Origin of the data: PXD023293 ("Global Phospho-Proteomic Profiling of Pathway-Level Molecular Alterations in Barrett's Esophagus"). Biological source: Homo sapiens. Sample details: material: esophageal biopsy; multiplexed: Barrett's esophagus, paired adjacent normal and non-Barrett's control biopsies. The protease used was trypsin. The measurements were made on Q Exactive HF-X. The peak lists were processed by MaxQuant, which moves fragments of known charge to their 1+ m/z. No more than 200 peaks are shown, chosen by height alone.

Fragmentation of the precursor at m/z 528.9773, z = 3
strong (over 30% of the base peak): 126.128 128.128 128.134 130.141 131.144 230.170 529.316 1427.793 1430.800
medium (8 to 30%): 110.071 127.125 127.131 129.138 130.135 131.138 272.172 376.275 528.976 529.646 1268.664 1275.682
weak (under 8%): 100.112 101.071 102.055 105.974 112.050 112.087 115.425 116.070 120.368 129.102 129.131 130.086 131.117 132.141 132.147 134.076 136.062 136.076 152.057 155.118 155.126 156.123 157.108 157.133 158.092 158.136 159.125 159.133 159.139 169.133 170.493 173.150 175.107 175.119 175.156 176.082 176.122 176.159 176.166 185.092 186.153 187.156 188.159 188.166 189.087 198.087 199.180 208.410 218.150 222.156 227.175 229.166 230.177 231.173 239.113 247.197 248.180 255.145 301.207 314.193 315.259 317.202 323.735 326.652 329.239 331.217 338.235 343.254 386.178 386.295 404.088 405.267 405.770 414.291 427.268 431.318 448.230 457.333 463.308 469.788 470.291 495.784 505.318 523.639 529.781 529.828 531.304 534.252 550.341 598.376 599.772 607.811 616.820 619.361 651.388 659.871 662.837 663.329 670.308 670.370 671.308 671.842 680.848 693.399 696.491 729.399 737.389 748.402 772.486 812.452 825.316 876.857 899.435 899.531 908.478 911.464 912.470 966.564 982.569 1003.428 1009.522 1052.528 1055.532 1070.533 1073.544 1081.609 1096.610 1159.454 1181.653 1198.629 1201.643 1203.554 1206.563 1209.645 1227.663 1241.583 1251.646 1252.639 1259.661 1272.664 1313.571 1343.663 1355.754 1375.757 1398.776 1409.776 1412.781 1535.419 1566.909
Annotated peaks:
m/z 376.28: y1 +K[TMT6plex]
m/z 505.32: y2 +E
m/z 619.36: y3 +N
m/z 748.40: y4 +E
m/z 911.46: y5 +Y
m/z 317.20: b1 +[TMT6plex]-S
m/z 966.56: b4 +K[TMT6plex]YE
m/z 1209.65: b6 +NE
m/z 1181.65: a6
m/z 528.98: p(3+)
m/z 102.06: immonium E
m/z 136.08: immonium Y
m/z 230.17: tag ion
m/z 126.13: reporter
m/z 127.13: reporter
m/z 127.13: reporter
m/z 128.13: reporter
m/z 128.13: reporter
m/z 129.13: reporter
m/z 129.14: reporter
m/z 130.14: reporter
m/z 130.14: reporter
m/z 131.14: reporter
m/z 131.14: reporter
m/z 132.14: reporter isotope
m/z 132.15: reporter isotope
m/z 231.17: tag ion isotope
m/z 912.47: y5 isotope
Candidate sequences: {"[TMT6plex]-SK[TMT6plex]YENEK[TMT6plex]": "strong, 90%"}
Modifications: a TMT 6/10/11-plex tag on the N-terminus, a TMT 6/10/11-plex tag on K2 and a TMT 6/10/11-plex tag on K7 | Elemental formula: C62[13C]12H120N13[15N]3O21 | Theoretical neutral mass: 1583.9128 Da | Error: -1.7 ppm | Backbone bonds with an ion: 6 of 6 | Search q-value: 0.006 | Taxon: Homo sapiens